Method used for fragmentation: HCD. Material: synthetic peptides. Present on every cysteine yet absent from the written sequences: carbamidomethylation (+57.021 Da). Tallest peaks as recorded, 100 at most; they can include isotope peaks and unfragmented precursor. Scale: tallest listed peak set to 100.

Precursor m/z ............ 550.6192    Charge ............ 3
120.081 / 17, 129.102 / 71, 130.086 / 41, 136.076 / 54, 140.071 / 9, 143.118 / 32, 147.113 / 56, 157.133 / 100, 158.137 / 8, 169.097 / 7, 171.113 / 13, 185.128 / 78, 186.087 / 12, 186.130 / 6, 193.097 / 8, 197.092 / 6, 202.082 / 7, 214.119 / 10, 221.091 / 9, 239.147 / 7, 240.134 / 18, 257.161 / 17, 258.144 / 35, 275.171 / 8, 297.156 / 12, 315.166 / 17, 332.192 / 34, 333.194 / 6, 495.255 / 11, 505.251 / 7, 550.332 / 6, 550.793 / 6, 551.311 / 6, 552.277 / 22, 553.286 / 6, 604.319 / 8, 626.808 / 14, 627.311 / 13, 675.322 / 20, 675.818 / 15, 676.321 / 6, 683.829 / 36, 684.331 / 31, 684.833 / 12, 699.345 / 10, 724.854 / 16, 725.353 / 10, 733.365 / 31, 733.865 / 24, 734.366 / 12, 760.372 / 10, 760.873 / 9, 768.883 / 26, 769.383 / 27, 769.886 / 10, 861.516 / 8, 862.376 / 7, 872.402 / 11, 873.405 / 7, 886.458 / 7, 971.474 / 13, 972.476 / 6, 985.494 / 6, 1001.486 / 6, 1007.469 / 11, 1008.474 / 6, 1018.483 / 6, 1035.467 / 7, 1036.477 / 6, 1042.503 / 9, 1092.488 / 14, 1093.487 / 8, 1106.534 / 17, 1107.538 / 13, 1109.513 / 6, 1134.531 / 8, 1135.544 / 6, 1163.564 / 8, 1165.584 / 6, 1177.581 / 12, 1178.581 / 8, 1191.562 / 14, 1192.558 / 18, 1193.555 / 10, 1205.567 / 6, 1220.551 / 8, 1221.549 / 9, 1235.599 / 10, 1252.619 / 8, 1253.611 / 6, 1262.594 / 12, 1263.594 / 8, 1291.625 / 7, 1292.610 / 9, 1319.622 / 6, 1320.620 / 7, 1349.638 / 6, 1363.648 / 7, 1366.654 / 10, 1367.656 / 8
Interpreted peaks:
ion	m/z
y1	147.113
y2	275.171
y3	332.192
y4	495.255
y5	552.277
y6	699.345
y9	1165.584
y10	1252.619
y10(2+)	626.808
y11	1366.654
y11(2+)	683.829
y12(2+)	733.365
y13(2+)	768.883
b2	185.128
y1-H2O	129.102
y1-NH3	130.086
y2-H2O	257.161
y2-NH3	258.144
y3-NH3	315.166
y8-NH3	1001.486
y11-NH3	1349.638
y11-NH3(2+)	675.322
y12-NH3(2+)	724.854
y13-NH3(2+)	760.372
a2	157.133
internal AV-CO	143.118
internal AV	171.113
internal GQ	186.087
internal GY-CO	193.097
internal NS	202.082
internal VN	214.119
internal GY	221.091
internal NSFR	505.251
F immonium	120.081
Y immonium	136.076
a2 iso1	158.137
b2 iso1	186.130
y3 iso1	333.194
y10(2+) iso1	627.311
y11-NH3(2+) iso1	675.818
y11-NH3(2+) iso2	676.321
y11(2+) iso1	684.331
y11(2+) iso2	684.833
y12-NH3(2+) iso1	725.353
y12(2+) iso1	733.865
y12(2+) iso2	734.366
y13-NH3(2+) iso1	760.873
y13(2+) iso1	769.383
y13(2+) iso2	769.886
y11 iso1	1367.656
First choice: LAVNSFRYFGYGQK (secure, 99%)
Theoretical neutral mass: 1648.8362 Da | Backbone bonds with an ion: 11 of 13